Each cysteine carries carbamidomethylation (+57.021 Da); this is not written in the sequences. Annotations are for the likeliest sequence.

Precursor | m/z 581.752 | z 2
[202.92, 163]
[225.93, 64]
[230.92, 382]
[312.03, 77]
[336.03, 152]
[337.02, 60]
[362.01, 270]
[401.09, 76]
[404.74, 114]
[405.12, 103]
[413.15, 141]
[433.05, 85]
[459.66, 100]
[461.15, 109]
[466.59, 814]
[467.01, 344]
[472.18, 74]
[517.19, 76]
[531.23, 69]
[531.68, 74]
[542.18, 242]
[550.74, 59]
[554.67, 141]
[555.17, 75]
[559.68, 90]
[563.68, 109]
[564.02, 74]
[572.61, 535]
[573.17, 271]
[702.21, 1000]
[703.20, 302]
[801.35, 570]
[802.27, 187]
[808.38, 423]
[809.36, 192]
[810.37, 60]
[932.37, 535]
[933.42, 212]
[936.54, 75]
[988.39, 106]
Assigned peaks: 702.21 [y5] | 466.59 [y7 2+] | 801.35 [y6] | 932.37 [y7] | 572.61 [precursor-H2O 2+] | 230.92 [b2] | 703.20 [y5 isotope] | 362.01 [b3] | 542.18 [y4] | 933.42 [y7 isotope] | 802.27 [y6 isotope] | 202.92 [a2] | 413.15 [y3] | 461.15 [b4] | 988.39 [b8] | 312.03 [y2] | 401.09 [y6 2+] | 531.68 [y8 2+]
Match: TEMVCETHR, probability 99%
Modifications: only the fixed ones
Calculated monoisotopic mass: 1161.4907 Da
Matched intensity: 67%
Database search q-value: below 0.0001
Order not shown by the fragments: none

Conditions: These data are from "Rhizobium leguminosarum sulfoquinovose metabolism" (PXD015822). Sample from Rhizobium cf. leguminosarum. The digestion used trypsin. Setup: LTQ Orbitrap Elite, CID. Expect fragment mass errors of up to 0.5 m/z.